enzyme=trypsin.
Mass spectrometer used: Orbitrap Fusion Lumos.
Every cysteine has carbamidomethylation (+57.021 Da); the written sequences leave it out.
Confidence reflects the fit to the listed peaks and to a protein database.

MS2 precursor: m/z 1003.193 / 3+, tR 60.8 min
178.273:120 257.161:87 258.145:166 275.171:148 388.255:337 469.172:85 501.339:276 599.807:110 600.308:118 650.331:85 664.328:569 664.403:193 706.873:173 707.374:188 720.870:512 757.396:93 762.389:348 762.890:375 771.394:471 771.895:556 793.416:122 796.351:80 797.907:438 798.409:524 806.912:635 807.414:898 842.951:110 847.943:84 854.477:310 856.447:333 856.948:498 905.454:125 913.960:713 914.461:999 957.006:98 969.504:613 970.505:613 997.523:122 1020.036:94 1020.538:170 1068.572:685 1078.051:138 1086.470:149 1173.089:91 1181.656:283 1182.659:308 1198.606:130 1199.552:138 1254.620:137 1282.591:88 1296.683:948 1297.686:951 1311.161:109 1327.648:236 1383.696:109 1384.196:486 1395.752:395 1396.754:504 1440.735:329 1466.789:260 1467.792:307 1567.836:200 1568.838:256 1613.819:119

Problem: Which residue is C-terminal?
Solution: Lysine (K)

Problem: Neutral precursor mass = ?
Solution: The neutral mass is 3006.557 Da, from (m/z − 1.00728) × 3.

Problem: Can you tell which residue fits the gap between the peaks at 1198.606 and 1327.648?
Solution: The spacing of 129.042 matches glutamate (E), whose residue mass is 129.043.

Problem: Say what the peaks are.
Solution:
275.171 → y(2) +QK
388.255 → y(3) +L
501.339 → y(4) +L
664.403 → y(5) +Y
854.477 → y(6) +W[+3.9949]
969.504 → y(7) +D
1068.572 → y(8) +V
1181.656 → y(9) +I
1296.683 → y(10) +D
1395.752 → y(11) +V
1466.789 → y(12) +A
1567.836 → y(13) +T
1383.696 → y(24)^2
1198.606 → b(11)
599.807 → b(11)^2
1327.648 → b(12) +E
664.328 → b(12)^2
1440.735 → b(13) +L
720.870 → b(13)^2
771.394 → b(14)^2 +T
806.912 → b(15)^2 +A
856.447 → b(16)^2 +V
913.960 → b(17)^2 +D
970.505 → b(18)^2 +I
1020.036 → b(19)^2 +V
257.161 → y(2)-H2O
258.145 → y(2)-NH3
762.389 → b(14)-H2O^2
797.907 → b(15)-H2O^2
905.454 → b(17)-NH3^2
997.523 → precursor-NH3^3
469.172 → int(DW[+3.9949]Y)
600.308 → b(11)^2+i
762.890 → b(14)-H2O^2+i
771.895 → b(14)^2+i
798.409 → b(15)-H2O^2+i
807.414 → b(15)^2+i
856.948 → b(16)^2+i
914.461 → b(17)^2+i
1020.538 → b(19)^2+i
1182.659 → y(9)+i
1297.686 → y(10)+i
1396.754 → y(11)+i
1467.792 → y(12)+i
1568.838 → y(13)+i

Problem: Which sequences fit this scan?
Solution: KIAEVDREGAEELTAVDIVDW[+3.9949]YLLQK - 90%